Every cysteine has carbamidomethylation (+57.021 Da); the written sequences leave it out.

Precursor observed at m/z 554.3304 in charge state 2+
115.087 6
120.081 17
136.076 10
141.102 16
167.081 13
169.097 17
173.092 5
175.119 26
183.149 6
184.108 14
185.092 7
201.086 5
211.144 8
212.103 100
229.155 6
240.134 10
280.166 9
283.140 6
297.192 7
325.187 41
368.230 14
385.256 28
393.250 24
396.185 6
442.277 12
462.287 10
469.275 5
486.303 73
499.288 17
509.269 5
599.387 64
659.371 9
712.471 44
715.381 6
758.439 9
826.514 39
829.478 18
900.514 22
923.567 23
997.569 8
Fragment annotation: 175.12 (y1); 385.26 (y3); 486.30 (y4); 599.39 (y5); 712.47 (y6); 826.51 (y7); 923.57 (y8); 462.29 (y8(2+)); 185.09 (b2); 396.19 (b4); 509.27 (b5); 368.23 (y3-NH3); 469.28 (y4-NH3); 167.08 (b2-H2O); 141.10 (AP-CO internal); 169.10 (AP internal); 183.15 (PL-CO internal); 184.11 (PN-CO internal); 211.14 (PL internal); 212.10 (PN internal); 283.14 (APN internal); 325.19 (PNL internal)
Top hit: (+42.01)-AAPNLITPLR
Confidence in the match: secure, 99%
Runners-up: none close
Mods: acetylation on the N-terminus
Chemical formula: C50H86N14O14
Monoisotopic mass: 1106.6448 Da
Share of listed intensity explained: 74%
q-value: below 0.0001
Observed mass: 1106.646 Da
Stretches of unproven order: A1-A2, P8-L9

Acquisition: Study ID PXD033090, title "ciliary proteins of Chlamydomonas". Organism(s): Chlamydomonas reinhardtii. Sample conditions: strain: 21gr (CC-1690, mt+); genotype: wild type; material: cilia. Peptides were generated by digestion with trypsin. Instrument: Q Exactive HF, HCD.